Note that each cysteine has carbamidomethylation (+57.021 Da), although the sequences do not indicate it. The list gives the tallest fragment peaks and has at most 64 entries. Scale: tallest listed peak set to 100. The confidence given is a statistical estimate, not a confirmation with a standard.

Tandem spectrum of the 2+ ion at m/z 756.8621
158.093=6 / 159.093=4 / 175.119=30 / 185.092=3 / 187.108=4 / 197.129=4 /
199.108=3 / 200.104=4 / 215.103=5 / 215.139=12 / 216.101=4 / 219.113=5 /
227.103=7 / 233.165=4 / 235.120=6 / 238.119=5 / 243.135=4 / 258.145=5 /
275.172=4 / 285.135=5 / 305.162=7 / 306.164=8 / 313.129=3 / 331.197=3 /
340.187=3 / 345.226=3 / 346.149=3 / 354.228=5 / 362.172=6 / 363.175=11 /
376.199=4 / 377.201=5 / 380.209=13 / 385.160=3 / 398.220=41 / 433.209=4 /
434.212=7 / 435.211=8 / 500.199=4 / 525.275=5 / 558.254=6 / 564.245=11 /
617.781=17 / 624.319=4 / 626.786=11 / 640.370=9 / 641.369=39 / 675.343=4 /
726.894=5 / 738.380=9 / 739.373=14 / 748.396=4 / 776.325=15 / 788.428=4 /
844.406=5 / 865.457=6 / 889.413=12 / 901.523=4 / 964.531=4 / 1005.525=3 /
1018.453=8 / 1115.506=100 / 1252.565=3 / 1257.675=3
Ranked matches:
- LFHPELPDEMER: confident, 99%
Elemental formula: C67H101N17O21S
Calculated monoisotopic mass: 1511.7079 Da
Bonds covered: 7 of 11
Organism: Bombyx mori
Precursor neutral mass: 1511.710 Da
Order taken from the database: L1-F2, P7-D8, E9-E11
What each peak is: {"175.12": "y1", "564.25": "y4", "776.33": "y6", "889.41": "y7", "1018.45": "y8", "1115.51": "y9", "558.25": "y9 2+", "1252.57": "y10", "626.79": "y10 2+", "398.22": "b3", "624.32": "b5", "158.09": "y1-NH3", "617.78": "y10-H2O 2+", "380.21": "b3-H2O", "233.17": "a2", "199.11": "int(PE-CO)", "215.14": "int(EL-CO)", "227.10": "int(PE)", "235.12": "int(HP)", "243.14": "int(EL)", "285.14": "int(FH)", "340.19": "int(PEL)"}

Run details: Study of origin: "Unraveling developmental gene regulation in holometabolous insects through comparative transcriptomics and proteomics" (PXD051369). The sample was taken from Bombyx mori. Sample details: material: whole animal; time: pupa, day 3 post-pupation; stage: pupa. The protein sample was treated with trypsin for digestion. Instrument used: Orbitrap Exploris 480. Fragmentation used: HCD.